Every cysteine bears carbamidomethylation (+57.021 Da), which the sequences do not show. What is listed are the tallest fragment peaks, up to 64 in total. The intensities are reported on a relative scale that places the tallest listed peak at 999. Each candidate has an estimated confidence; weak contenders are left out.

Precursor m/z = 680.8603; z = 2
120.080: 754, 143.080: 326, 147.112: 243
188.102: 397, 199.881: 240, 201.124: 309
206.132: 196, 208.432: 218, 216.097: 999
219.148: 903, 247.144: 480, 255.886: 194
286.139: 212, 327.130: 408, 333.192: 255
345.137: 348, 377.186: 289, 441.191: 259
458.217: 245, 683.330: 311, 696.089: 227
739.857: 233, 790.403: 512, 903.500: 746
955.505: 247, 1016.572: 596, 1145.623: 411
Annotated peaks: [(147.112, "y1 +K"), (333.192, "y2 +W"), (790.403, "y6"), (903.500, "y7 +I"), (1016.572, "y8 +L"), (1145.623, "y9 +E"), (216.097, "b2 +NT"), (345.137, "b3 +E"), (458.217, "b4 +L"), (327.130, "b3-H2O"), (441.191, "b4-NH3"), (188.102, "a2")]
Ranking:
1. NTELINTELWK, 99%
Chemical formula: C61H97N15O20; Monoisotopic mass: 1359.7034 Da; Mass error: +1.9 ppm; Matched intensity: 51%; Bond coverage: 6 of 10; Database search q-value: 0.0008; From protein: 39S ribosomal protein L30, mitochondrial (mrpl-30, Q9UA63); Neutral mass: 1359.706 Da

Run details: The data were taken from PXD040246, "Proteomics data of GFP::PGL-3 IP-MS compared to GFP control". The specimen is from Caenorhabditis elegans. Sample details: material: embryos; treatment: heat stress (26 °C); extract: GFP-Trap immunoprecipitation. The peptides come from proteins digested with trypsin. Note that the data were acquired on Orbitrap Exploris 480 with HCD fragmentation.